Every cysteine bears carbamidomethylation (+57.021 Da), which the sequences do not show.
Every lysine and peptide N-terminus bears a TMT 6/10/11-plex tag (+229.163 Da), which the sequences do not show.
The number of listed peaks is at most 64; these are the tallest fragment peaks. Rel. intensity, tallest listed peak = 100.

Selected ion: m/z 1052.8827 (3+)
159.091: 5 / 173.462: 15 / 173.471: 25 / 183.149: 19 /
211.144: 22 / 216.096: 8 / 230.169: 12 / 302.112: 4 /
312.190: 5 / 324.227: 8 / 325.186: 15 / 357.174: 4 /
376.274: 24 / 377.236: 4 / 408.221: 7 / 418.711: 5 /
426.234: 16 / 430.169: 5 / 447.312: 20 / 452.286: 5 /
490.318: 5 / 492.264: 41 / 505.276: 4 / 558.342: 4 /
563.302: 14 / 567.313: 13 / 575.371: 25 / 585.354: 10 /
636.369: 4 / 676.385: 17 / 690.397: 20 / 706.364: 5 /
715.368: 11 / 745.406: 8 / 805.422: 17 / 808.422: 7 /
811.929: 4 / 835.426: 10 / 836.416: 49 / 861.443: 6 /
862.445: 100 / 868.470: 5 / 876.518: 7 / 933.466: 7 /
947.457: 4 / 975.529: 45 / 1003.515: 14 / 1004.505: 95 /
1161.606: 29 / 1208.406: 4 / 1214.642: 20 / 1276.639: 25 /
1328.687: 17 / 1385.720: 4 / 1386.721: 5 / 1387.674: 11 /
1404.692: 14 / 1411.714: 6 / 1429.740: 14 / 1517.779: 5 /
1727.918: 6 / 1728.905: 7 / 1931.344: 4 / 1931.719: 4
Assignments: [(862.445, "y6"), (1004.505, "b7"), (836.416, "b5"), (975.529, "y7"), (492.264, "b2"), (1161.606, "y8"), (575.371, "y3"), (1276.639, "y9"), (376.274, "y1"), (211.144, "int. PL"), (447.312, "y2"), (1214.642, "b9"), (690.397, "y4"), (183.149, "int. PL-CO"), (1328.687, "b10"), (805.422, "y5"), (676.385, "b4"), (426.234, "int. PLNT"), (325.186, "int. PLN"), (1429.740, "b11"), (563.302, "b3"), (1404.692, "y10"), (567.313, "int. PLLQD"), (230.169, "tag ion"), (1387.674, "y10-NH3"), (324.227, "int. PLL"), (216.096, "int. NT"), (933.466, "b6"), (808.422, "a5"), (1727.918, "y13"), (1411.714, "b11-H2O"), (1517.779, "y11"), (159.091, "imm(W)"), (452.286, "int. PLLQ"), (312.190, "int. TPL"), (430.169, "int. QDW"), (636.369, "int. PLNTPL"), (558.342, "y3-NH3"), (302.112, "int. DW"), (377.236, "b1"), (357.174, "int. LQD")]
Match: FN(+0.98)ALCPAPLNTPLLQDWLGDDQAK, almost certain
Modifications: deamidation on N2 | Share of listed intensity explained: 82% | Bonds covered: 21 of 23 | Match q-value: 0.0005 | Protein match: Putative short-chain protein (CTHT_0010790, G0S0P8) | Species: Chaetomium thermophilum

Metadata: Organism of origin: Thermochaetoides thermophila. Sample conditions: strain: CGMCC 3.17990; material: mycelium; medium: CCM medium; time: 3 days growth; temperature: 30, 50 and 55 °C mixed in one TMT set; fraction: 5. Proteins were digested with trypsin. Instrument: Q Exactive Plus; fragmentation: HCD.